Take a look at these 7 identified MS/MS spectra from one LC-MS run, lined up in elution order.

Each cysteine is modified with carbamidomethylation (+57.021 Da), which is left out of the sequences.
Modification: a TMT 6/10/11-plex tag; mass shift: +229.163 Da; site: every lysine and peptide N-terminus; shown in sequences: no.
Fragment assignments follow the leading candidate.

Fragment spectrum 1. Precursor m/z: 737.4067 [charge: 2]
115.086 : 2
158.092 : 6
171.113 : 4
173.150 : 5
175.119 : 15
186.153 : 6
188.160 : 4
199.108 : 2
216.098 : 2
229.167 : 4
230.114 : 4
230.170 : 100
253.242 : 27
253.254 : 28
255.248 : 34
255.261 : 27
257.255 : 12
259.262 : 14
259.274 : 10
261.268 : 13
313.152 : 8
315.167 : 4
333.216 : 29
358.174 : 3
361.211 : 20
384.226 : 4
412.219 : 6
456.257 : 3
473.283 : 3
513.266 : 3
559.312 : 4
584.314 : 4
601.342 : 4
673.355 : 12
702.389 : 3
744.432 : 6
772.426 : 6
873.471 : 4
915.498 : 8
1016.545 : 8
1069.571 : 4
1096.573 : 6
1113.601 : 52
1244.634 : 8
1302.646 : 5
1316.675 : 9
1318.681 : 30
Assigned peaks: y1 at 175.119, y4 at 473.283, y5 at 601.342, y6 at 702.389, y9 at 915.498, y10 at 1016.545, y11 at 1113.601, b1 at 361.211, b3 at 559.312, b5 at 673.355, b6 at 772.426, b7 at 873.471, y1-NH3 at 158.092, y4-NH3 at 456.257, y5-NH3 at 584.314, y11-NH3 at 1096.573, a1 at 333.216, a6 at 744.432, int TGG at 216.098, int PTGG at 313.152, int TGGV at 315.167, int TQQ at 358.174, int PTGGV at 412.219, int PTGGVT at 513.266, whole tag at 230.170
Peptide call: MPTGGVTQQGLR
Posterior probability: 99%
Alternatives: none
Theoretical neutral mass: 1472.7972 Da

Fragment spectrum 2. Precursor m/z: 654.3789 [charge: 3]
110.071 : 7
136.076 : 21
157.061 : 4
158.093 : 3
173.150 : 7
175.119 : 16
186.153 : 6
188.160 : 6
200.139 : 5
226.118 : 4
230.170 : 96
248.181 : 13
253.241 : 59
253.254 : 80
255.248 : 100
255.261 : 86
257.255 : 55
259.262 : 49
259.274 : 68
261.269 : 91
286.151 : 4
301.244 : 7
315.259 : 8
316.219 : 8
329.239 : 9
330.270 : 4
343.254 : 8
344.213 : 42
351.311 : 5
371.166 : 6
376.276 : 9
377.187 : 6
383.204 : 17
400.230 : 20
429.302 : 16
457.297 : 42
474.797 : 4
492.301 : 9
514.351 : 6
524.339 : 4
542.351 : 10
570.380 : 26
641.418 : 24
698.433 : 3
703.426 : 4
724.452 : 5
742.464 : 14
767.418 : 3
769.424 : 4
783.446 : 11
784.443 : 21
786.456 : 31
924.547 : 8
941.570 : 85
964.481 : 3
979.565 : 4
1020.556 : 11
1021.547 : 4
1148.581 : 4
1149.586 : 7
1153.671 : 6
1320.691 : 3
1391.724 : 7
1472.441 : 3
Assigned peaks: y1 at 175.119, y3 at 400.230, y6 at 941.570, b1 at 344.213, b2 at 457.297, b3 at 570.380, b4 at 641.418, b5 at 742.464, b7 at 1020.556, y1-NH3 at 158.093, y2-NH3 at 286.151, y3-NH3 at 383.204, y6-NH3 at 924.547, b5-H2O at 724.452, a1 at 316.219, a2 at 429.302, int PSK-H2O at 524.339, int PSK at 542.351, imm(Y) at 136.076, whole tag at 230.170
Peptide call: NIIATYDPSKPQR
Posterior probability: 99%
Alternatives: none
Theoretical neutral mass: 1960.1148 Da

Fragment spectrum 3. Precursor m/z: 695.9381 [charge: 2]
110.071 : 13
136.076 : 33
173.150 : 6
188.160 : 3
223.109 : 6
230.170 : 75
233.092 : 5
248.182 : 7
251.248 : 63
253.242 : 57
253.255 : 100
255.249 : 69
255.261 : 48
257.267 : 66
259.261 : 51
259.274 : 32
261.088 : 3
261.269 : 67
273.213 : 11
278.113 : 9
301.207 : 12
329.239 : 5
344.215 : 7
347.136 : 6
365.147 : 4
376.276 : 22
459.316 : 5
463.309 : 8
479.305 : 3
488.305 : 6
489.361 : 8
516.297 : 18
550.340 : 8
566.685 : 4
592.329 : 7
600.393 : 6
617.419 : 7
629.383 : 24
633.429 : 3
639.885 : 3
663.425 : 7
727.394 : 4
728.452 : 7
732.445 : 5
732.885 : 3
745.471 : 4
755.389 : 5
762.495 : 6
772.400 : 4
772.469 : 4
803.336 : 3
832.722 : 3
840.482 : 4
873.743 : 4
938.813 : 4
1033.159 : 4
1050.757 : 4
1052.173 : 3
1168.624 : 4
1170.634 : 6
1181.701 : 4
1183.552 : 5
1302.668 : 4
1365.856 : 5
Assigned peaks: y1 at 376.276, y2 at 463.309, y3 at 550.340, y4 at 663.425, y5 at 762.495, b1 at 344.215, b3 at 516.297, b4 at 629.383, b5 at 728.452, y5-NH3 at 745.471, a3 at 488.305, whole tag at 230.170
Peptide call: NTAIVLSSK
Posterior probability: 90%
Alternatives: none
Theoretical neutral mass: 1389.8597 Da

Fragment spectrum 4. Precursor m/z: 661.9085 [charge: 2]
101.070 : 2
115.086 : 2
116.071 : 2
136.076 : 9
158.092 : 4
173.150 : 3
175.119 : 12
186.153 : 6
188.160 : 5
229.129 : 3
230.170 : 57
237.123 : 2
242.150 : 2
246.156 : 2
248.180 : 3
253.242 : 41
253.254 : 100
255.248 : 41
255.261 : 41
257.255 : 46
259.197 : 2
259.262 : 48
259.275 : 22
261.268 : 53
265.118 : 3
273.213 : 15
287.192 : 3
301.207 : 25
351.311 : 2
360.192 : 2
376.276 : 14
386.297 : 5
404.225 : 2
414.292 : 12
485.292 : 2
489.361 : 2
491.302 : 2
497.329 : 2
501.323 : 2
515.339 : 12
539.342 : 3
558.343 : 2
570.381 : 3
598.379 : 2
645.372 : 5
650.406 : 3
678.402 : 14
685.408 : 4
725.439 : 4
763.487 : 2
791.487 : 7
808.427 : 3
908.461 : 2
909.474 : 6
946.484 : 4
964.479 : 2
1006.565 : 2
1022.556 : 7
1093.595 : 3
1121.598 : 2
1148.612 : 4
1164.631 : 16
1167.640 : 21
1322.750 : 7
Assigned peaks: y1 at 376.276, y2 at 539.342, y4 at 725.439, b1 at 287.192, b3 at 485.292, b4 at 598.379, b5 at 685.408, a1 at 259.197, a4 at 570.381, imm(Y) at 136.076, whole tag at 230.170
Peptide call: GPTLSVYK
Posterior probability: 90%
Alternatives: none
Theoretical neutral mass: 1321.8011 Da
Looks chimeric with: AITYLQSAAR, 2+, precursor 661.89. Ions: y1 at 175.119, y2 at 246.156, y4 at 404.225, b2 at 414.292, b3 at 515.339, y6 at 645.372, b4 at 678.402, b5 at 791.487, y7 at 808.427, y8 at 909.474, y9 at 1022.556

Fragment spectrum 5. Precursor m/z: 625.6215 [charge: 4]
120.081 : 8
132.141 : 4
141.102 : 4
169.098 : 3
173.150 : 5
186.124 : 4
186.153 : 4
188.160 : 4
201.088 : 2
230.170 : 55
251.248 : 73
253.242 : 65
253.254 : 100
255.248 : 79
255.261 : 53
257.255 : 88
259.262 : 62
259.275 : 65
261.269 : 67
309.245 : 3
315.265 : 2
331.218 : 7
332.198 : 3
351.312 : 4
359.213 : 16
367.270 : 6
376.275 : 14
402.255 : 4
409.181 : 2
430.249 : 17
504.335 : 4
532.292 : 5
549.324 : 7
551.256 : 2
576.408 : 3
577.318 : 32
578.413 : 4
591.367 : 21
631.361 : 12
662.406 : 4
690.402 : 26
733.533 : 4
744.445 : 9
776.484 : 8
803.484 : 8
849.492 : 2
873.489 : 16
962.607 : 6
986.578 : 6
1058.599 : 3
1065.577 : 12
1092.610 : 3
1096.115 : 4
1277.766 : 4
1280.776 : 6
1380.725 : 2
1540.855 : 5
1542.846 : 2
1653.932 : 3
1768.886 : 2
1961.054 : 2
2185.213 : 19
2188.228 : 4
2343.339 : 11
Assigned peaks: y1 at 376.275, y2 at 733.533, y2++ at 367.270, y4 at 962.607, b1 at 359.213, b2 at 430.249, b3 at 577.318, b4 at 690.402, b5 at 803.484, b7 at 1065.577, a1 at 331.218, a2 at 402.255, a3 at 549.324, a4 at 662.406, imm(F) at 120.081, whole tag at 230.170
Peptide call: EAFIIFDKDNDKK
Posterior probability: 99%
Alternatives: none
Theoretical neutral mass: 2498.4556 Da

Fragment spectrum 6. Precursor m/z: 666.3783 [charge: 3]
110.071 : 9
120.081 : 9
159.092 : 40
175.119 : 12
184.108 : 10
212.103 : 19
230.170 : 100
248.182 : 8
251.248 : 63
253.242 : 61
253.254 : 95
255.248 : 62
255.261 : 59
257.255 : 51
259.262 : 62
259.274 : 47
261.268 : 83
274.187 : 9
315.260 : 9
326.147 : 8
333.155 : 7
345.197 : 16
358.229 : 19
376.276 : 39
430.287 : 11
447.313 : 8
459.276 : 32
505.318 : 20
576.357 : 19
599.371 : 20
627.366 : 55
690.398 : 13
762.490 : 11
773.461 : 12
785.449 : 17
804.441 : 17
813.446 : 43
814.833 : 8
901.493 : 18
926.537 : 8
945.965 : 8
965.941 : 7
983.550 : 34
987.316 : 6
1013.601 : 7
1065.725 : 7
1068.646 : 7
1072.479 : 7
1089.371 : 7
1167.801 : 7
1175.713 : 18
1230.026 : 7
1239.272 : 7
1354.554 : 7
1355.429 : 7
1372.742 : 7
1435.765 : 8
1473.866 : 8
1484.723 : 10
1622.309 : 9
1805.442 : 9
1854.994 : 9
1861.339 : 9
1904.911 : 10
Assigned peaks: y1 at 376.276, y2 at 505.318, y3 at 576.357, y4 at 690.398, y5 at 804.441, y6 at 901.493, b1 at 358.229, b2 at 459.276, b4 at 627.366, b5 at 813.446, b6 at 926.537, b7 at 983.550, a4 at 599.371, a5 at 785.449, int PNN at 326.147, imm(W) at 159.092, whole tag at 230.170
Peptide call: QTPAWLGLPNNAEK
Posterior probability: 99%
Alternatives: none
Theoretical neutral mass: 1996.1148 Da

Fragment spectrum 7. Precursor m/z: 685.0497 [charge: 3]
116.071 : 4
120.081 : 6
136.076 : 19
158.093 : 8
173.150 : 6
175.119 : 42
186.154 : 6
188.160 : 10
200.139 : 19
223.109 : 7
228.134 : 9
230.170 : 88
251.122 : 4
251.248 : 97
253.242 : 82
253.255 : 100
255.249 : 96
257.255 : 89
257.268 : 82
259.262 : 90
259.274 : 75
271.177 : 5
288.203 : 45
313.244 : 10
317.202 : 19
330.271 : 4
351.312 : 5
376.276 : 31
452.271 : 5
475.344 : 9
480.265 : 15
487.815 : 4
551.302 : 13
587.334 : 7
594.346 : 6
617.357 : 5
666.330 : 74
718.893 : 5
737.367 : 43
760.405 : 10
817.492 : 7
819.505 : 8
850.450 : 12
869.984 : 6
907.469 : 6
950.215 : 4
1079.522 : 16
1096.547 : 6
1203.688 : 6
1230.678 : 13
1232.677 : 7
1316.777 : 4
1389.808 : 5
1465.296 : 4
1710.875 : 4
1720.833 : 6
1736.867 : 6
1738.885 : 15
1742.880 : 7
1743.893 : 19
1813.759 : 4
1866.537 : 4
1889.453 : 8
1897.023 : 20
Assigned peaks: y1 at 175.119, y2 at 288.203, y5 at 617.357, y6++ at 487.815, y8 at 1203.688, y9 at 1316.777, b1 at 317.202, b2 at 480.265, b3 at 551.302, b4 at 666.330, b5 at 737.367, b6 at 850.450, b8 at 1079.522, b9++ at 718.893, y1-NH3 at 158.093, y2-NH3 at 271.177, a2 at 452.271, int NDK at 587.334, imm(Y) at 136.076, whole tag at 230.170
Peptide call: SYADAINDKLSELR
Posterior probability: 99%
Alternatives: none
Theoretical neutral mass: 2052.1257 Da

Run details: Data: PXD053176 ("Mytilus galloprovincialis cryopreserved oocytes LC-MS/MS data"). The sample originates from Mytilus galloprovincialis. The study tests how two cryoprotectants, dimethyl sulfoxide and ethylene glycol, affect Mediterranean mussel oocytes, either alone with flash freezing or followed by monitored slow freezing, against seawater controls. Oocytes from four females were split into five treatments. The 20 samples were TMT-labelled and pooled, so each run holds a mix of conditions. Conditions of this sample: material: oocytes; multiplexed conditions: seawater control, DMSO 1.5 M, ethylene glycol 1.5 M, each cryoprotectant with flash freezing or monitored slow freezing; fraction: 6. Digestion of the proteins employed trypsin. The spectra were recorded on LTQ Orbitrap Elite.